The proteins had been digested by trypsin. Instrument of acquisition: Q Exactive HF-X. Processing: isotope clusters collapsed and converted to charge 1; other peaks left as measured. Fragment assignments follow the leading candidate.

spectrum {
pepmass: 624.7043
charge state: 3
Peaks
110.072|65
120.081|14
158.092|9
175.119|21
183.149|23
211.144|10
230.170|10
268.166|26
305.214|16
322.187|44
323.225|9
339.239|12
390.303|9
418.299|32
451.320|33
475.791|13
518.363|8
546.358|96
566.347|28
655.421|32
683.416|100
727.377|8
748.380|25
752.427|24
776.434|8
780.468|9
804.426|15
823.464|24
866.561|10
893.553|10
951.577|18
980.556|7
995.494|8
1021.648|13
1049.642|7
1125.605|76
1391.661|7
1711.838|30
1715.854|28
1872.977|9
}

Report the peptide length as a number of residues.
Peptide length = 11 residues.

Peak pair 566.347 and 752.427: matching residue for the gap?
Between the peaks lies a gap of 186.080, matching tryptophan (W), for which the residue mass is 186.079.

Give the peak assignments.
y1+ at 451.320, y2+ at 566.347, y3+ at 752.427, y4+ at 823.464, b1+ at 418.299, b2+ at 546.358, b3+ at 683.416, b4+ at 780.468, b5+ at 893.553, b6++ at 475.791, b7+ at 1049.642, a1+ at 390.303, a2+ at 518.363, a3+ at 655.421, a7+ at 1021.648, int. PL-CO at 183.149, int. PL at 211.144, int. PLG at 268.166, imm(H) at 110.072, intact tag at 305.214

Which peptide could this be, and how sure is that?
[TMTpro]-LQHPLGVAWDK[TMTpro]
Estimated confidence: high
Lower-ranked matches: none close